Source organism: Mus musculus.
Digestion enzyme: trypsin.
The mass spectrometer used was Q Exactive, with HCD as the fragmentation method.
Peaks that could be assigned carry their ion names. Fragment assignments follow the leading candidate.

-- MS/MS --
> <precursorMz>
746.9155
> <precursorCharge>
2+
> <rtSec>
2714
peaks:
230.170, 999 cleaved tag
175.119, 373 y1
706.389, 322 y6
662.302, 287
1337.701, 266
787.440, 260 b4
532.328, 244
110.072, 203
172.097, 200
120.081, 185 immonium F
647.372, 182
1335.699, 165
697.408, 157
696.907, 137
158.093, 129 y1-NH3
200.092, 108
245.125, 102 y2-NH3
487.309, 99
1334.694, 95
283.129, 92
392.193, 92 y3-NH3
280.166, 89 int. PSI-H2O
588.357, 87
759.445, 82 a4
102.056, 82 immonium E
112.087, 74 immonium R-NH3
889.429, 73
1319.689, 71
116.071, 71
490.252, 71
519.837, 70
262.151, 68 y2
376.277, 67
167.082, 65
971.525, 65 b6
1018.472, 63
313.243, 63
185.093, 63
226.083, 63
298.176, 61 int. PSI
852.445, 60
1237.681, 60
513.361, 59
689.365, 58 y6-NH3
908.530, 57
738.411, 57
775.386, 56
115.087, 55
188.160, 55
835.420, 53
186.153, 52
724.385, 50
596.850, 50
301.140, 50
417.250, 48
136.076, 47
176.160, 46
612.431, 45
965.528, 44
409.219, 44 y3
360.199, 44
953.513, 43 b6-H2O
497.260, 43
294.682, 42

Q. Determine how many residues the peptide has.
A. 10 residues in total.

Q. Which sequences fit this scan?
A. [TMT6plex]-VTEK[Succinyl]PSIFSR
Estimated confidence: 90%

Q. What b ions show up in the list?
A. b4 and b6.

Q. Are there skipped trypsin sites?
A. No site was missed.

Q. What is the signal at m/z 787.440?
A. m/z 787.440 is b4: the first 4 residues (VTEK), charge 1+.